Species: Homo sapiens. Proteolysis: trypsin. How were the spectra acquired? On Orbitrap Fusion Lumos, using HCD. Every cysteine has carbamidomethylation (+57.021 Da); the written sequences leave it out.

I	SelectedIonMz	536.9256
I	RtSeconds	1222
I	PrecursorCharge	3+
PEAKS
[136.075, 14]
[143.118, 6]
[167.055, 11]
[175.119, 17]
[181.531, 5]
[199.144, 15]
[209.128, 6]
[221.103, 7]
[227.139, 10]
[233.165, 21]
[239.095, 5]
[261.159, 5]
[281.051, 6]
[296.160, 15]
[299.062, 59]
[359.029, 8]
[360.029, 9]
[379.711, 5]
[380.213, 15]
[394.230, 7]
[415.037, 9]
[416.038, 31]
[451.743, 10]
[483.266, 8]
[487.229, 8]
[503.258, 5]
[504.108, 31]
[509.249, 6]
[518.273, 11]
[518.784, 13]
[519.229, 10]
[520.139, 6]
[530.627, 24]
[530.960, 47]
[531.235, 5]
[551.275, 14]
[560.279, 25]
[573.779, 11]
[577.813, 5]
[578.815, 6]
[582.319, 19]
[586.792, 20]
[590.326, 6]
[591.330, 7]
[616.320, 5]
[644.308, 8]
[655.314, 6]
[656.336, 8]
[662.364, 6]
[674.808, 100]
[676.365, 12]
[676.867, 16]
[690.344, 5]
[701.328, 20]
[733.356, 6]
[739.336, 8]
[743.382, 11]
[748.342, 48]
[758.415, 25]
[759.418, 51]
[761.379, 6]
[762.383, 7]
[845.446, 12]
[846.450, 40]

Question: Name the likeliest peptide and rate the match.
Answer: LFSDEDDRQINTR
ID confidence: 0.99

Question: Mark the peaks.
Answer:
674.808,y(11)²⁺
748.342,y(12)²⁺
233.165,a(2)
175.119,y(1)
573.779,y(9)²⁺
451.743,y(7)²⁺
739.336,y(12)-H2O²⁺
394.230,y(6)²⁺
261.159,b(2)

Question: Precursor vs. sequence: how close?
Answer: Computed m/z 536.9253, giving +0.6 ppm error.